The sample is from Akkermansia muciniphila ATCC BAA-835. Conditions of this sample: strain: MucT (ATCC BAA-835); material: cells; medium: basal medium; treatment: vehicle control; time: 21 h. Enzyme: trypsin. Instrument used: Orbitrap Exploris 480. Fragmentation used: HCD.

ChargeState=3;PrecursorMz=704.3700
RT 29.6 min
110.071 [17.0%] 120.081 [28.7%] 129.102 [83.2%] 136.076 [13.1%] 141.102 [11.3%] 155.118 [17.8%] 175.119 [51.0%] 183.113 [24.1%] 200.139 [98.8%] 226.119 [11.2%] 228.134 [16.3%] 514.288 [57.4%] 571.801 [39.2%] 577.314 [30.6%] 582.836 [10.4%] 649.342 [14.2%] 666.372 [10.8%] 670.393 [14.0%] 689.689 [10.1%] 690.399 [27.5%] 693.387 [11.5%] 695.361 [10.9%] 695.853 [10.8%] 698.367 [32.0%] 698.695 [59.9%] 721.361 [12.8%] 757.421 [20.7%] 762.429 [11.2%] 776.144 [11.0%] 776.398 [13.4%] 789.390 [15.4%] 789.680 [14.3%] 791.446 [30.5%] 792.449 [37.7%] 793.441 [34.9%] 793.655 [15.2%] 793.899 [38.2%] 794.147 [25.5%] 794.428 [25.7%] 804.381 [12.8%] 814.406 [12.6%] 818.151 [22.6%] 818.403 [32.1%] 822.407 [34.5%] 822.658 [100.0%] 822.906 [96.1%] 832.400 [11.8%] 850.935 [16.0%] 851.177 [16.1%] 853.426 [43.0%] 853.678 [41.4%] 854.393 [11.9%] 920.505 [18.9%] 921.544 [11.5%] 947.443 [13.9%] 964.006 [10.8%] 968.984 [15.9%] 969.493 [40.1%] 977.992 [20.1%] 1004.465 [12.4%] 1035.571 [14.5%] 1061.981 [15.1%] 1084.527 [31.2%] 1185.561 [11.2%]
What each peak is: 120.081 [Imm-F]; 136.076 [Imm-Y]; 175.119 [y1+]; 514.288 [y8++]; 571.801 [y9++]; 649.342 [y5-NH3+]; 666.372 [y5+]; 670.393 [b6+]; 698.367 [precursor-H2O+++]; 698.695 [precursor-NH3+++]; 721.361 [y12++]; 757.421 [b7+]; 762.429 [y6-NH3+]; 814.406 [y14++]; 968.984 [b17++]; 969.493 [b9+]; 977.992 [y17++]; 1084.527 [b10+]; 1185.561 [b11+]
Top candidate: RDVISVSPDDTFLTAYRR (near certain)
Modifications: none; Error: +3.5 ppm; Bonds covered: 9 of 17; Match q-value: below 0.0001; Protein's organism: Akkermansia muciniphila; Order taken from the database: D2-I4, S5-V6, P8-D9, F12-L13, T14-R17